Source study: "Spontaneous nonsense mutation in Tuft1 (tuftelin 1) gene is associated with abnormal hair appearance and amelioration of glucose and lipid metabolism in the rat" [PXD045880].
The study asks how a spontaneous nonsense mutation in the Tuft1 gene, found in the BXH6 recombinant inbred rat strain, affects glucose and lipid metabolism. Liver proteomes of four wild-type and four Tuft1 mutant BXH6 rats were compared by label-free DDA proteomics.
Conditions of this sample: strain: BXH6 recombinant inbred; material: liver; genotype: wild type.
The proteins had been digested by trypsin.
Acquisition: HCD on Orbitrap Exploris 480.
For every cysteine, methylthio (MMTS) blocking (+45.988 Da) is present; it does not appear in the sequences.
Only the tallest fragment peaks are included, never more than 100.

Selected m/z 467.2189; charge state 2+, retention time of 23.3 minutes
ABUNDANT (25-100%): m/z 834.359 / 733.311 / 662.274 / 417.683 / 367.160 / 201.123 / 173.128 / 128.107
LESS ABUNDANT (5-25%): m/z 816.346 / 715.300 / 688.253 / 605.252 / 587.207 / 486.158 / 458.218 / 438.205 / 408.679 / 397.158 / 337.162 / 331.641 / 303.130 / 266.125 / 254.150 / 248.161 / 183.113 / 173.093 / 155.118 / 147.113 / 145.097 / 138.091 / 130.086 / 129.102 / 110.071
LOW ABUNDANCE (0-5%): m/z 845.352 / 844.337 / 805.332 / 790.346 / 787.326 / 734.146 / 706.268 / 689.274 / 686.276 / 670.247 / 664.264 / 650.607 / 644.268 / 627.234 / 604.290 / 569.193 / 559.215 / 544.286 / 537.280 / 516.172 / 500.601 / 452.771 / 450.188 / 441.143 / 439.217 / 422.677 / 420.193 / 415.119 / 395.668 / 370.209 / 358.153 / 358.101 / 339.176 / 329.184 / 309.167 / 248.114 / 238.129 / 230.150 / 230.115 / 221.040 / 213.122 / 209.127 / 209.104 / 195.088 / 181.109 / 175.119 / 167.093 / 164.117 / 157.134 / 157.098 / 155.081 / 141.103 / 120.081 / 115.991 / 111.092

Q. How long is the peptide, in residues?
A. The peptide is 9 residues long.

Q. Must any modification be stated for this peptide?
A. No modification to report.

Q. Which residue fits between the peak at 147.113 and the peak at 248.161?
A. For a gap of 101.048, the match is threonine (T), with residue mass 101.048.

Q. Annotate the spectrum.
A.
mz,ion
110.071,imm H
129.102,y1-H2O
130.086,y1-NH3
145.097,internal TA-CO
147.113,y1
155.081,internal TA-H2O
167.093,internal GH-CO
173.093,internal TA
173.128,a2
181.109,internal HA-CO
183.113,b2-H2O
195.088,internal GH
201.123,b2
209.104,internal HA
221.040,internal AC
230.115,internal TAG
230.150,y2-H2O
248.161,y2
254.150,b3-H2O
266.125,internal AGH
303.130,y5++
329.184,b4
331.641,y6++
337.162,internal AGHA
358.101,internal HAC
358.153,y7-H2O++
367.160,y7++
397.158,y3
408.679,y8-H2O++
415.119,internal GHAC
417.683,y8++
450.188,y4-H2O
537.280,b6
605.252,y5
644.268,y6-H2O
662.274,y6
686.276,b7
715.300,y7-H2O
733.311,y7
787.326,b8
816.346,y8-H2O
834.359,y8

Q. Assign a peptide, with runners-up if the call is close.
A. VTAGHACTK
Confidence: 99%

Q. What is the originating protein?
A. Fructose-bisphosphate aldolase (Aldob, F7FHU2), residues 265 to 273.